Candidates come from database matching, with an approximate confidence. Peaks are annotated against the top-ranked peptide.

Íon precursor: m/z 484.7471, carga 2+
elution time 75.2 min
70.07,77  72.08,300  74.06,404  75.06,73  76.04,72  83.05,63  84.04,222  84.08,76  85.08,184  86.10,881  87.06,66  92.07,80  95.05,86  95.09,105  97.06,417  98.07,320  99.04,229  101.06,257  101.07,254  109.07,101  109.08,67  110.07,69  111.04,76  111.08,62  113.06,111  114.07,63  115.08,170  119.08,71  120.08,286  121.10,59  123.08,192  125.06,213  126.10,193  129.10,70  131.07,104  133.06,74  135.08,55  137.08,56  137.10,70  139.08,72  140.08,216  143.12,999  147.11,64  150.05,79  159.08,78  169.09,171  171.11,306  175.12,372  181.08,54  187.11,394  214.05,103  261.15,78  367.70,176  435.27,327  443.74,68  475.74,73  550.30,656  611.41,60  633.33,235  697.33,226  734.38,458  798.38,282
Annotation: 74.06 is imm. T, 86.10 is imm. L/I, 120.08 is imm. F, 143.12 is a(2), 171.11 is b(2), 175.12 is y(1), 435.27 is y(3), 475.74 is p-18^2, 550.30 is y(4), 633.33 is y(5)-64, 697.33 is y(5), 734.38 is y(6)-64, 798.38 is y(6)
Possible sequences:
1) GLTM(+15.99)DFIR (99%)
Modifications: oxidation on M4; Mass error: -0.1 ppm; Bonds covered: 5 of 7; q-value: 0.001; Protein: Hypoxanthine phosphoribosyltransferase (CHLRE_17g708100v5, A8IR93); Organism: Chlamydomonas reinhardtii; Precursor neutral mass: 967.480 Da; Order not fixed by the main ion series: G1-L2, F6-I7

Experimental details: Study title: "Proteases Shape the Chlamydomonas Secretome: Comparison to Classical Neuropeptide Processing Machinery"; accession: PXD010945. Organism of origin: Chlamydomonas reinhardtii. Sample conditions: material: soluble secretome of mating gametes; extract: SDS-PAGE gel slice, tryptic digest. The digest was prepared with trypsin. Mass spectrometer: Orbitrap Fusion.